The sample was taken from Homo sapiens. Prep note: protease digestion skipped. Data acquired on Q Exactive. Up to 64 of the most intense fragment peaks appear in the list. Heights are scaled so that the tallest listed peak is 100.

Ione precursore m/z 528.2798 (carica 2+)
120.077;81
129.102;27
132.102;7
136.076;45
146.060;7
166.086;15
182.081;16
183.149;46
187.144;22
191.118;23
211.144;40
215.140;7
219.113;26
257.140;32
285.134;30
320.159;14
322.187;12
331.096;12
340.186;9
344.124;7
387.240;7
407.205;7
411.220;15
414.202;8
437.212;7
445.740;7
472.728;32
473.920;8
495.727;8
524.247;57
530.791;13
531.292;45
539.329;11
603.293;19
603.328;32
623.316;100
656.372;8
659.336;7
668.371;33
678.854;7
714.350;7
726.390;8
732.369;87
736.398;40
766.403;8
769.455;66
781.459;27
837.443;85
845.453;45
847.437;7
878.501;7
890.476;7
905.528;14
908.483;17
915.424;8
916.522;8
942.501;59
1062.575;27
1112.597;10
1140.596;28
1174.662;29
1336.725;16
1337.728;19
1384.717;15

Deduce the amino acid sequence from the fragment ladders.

The precursor at m/z 528.2798, charge 2+, has a neutral mass of 1054.545 Da.

y series (read from the C-terminus; start 19.018, water plus a proton):
y1 166.086: +147.068 = F
y2 322.187: +156.101 = R
y3 437.212: +115.025 = D
y4 524.247: +87.035 = S
y5 623.316: +99.069 = V
y6 736.398: +113.082 = L/I
y7 837.443: +101.045 = T
y8 908.483: +71.040 = A
Remainder from the last y ion to MH+: 147.07 = F

b ions: N-terminus first, starting mass one proton (1.007):
b2 219.113: +218.106 = tentatively A + F, order unknown
b3 320.159: +101.046 = T
b ion 890.476: +570.317 = a gap, not read here
Last b ion to MH+ minus water: 147.07 = F

matched_peptide = FATLVSDRF; calculated_mass = 1054.545 Da. The mass differences alone cannot distinguish L from I.

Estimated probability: 99%
Interpreted peaks: 166.086 -> y1 | 191.118 -> a2 | 219.113 -> b2 | 320.159 -> b3 | 322.187 -> y2 | 437.212 -> y3 | 445.740 -> b8++ | 524.247 -> y4 | 623.316 -> y5 | 736.398 -> y6 | 837.443 -> y7 | 890.476 -> b8 | 908.483 -> y8